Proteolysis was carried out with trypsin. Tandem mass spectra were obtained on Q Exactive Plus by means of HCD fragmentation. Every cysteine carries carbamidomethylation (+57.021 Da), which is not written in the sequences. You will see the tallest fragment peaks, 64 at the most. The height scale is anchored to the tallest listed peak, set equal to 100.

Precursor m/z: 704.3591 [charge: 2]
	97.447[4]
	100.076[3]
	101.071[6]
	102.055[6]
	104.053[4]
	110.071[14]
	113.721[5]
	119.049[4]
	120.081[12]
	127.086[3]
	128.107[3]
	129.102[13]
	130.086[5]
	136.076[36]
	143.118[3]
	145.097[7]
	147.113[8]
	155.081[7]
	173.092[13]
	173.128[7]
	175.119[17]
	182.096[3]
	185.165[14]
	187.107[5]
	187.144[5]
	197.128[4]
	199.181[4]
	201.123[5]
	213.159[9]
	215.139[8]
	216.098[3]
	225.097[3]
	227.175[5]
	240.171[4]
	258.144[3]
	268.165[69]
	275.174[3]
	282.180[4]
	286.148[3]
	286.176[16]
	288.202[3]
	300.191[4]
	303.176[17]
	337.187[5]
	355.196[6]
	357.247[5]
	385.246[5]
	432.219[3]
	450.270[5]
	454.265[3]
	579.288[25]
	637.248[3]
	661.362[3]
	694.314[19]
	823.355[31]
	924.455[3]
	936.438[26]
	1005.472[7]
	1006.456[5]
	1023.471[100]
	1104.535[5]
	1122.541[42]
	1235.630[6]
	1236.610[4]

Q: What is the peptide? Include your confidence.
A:
1. ATIVSLEDFEQR (0.99)

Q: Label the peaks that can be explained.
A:
Q immonium	101.071
E immonium	102.055
F immonium	120.081
a2	145.097
b2-H2O	155.081
b2	173.092
internal-SL-CO	173.128
y1	175.119
internal-IV-CO	185.165
internal-VS	187.107
internal-TI-CO	187.144
internal-TI-H2O	197.128
internal-SL	201.123
internal-IV	213.159
internal-TI	215.139
b3-H2O	268.165
internal-IVS-H2O	282.180
y2-NH3	286.148
b3	286.176
internal-IVS	300.191
y2	303.176
a4	357.247
b4	385.246
y3	432.219
b5-H2O	454.265
y4	579.288
y5	694.314
y6	823.355
y7	936.438
y8-NH3	1006.456
y8	1023.471
y9-H2O	1104.535
y9	1122.541
y10	1235.630

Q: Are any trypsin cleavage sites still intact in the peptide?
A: None were missed.

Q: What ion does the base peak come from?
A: That's y8 at m/z 1023.471, in other words the last 8 residues (SLEDFEQR), charge 1+.